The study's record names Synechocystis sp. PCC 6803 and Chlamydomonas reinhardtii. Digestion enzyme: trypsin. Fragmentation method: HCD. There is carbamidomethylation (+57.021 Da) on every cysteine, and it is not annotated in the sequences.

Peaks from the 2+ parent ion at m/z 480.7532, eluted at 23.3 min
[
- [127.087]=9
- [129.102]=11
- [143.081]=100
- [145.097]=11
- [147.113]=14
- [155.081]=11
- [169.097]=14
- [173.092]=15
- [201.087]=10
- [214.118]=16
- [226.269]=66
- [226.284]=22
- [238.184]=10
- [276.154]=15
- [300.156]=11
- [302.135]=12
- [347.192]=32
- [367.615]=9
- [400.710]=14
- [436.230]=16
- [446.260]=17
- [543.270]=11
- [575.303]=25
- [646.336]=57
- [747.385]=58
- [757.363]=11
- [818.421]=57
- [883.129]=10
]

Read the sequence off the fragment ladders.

At charge 2+, a precursor m/z of 480.7532 gives a neutral mass of 959.492 Da.

y-ion series, C-terminus onward, starting at 19.018 (water plus a proton):
y1 147.113: +128.095 = K
y2 276.154: +129.041 = E
y 575.303: +299.149 = maybe L/I + W; order not shown
y 646.336: +71.033 = A
y 747.385: +101.049 = T
y 818.421: +71.036 = A
The last y ion falls 142.08 short of MH+, which corresponds to a gap consistent with A + A

In the b series, reading runs from the N-terminus and begins at a proton (1.007):
b2 143.081: +142.074 = a gap consistent with A + A
b3 214.118: +71.037 = A

Combined: [142.074]ATA[299.149]EK. These steps give only the mass of each gap.

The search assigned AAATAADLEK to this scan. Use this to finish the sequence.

The gap of 142.074 is AA, calculated 142.074.
The gap of 299.149 is ADL, calculated 299.148.
The peptide's calculated mass is 959.492 Da.

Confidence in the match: 99%
Assigned peaks:
147.113: y1
276.154: y2
575.303: y5
646.336: y6
747.385: y7
818.421: y8
143.081: b2
214.118: b3
129.102: y1-H2O
400.710: y8-H2O++
436.230: y9-H2O++
145.097: AT-CO internal
155.081: AT-H2O internal
173.092: AT internal
300.156: ADL internal